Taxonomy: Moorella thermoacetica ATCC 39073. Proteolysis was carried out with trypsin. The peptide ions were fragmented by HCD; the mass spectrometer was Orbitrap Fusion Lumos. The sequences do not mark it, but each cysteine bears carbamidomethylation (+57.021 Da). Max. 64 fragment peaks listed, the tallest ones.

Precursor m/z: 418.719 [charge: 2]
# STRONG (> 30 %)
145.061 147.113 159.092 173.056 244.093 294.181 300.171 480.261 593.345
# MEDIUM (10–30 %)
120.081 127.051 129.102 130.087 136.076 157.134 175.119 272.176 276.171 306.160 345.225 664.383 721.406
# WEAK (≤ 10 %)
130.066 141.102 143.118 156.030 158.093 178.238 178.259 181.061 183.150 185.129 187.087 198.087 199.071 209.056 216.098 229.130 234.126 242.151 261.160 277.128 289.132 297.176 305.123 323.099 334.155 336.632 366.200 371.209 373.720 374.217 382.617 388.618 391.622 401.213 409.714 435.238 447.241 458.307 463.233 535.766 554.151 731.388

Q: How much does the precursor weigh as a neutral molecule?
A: Multiplying (m/z − 1.00728) by 2 gives a neutral mass of 835.423 Da.

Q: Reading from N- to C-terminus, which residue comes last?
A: K (lysine).

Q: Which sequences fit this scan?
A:
1. DGALWFK: firm, 99%

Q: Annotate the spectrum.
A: 120.081 imm F, 129.102 y1-H2O, 130.087 y1-NH3, 145.061 a2, 147.113 y1, 157.134 internal AL-CO, 159.092 imm W, 173.056 b2, 185.129 internal AL, 216.098 a3, 242.151 internal GAL, 244.093 b3, 272.176 internal LW-CO, 276.171 y2-H2O, 294.181 y2, 297.176 y4^2+, 300.171 internal LW, 306.160 internal WF-CO, 334.155 internal WF, 371.209 internal ALW, 409.714 parent-H2O^2+, 447.241 internal LWF, 463.233 y3-NH3, 480.261 y3, 593.345 y4, 664.383 y5, 721.406 y6

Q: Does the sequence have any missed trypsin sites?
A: No missed cleavages.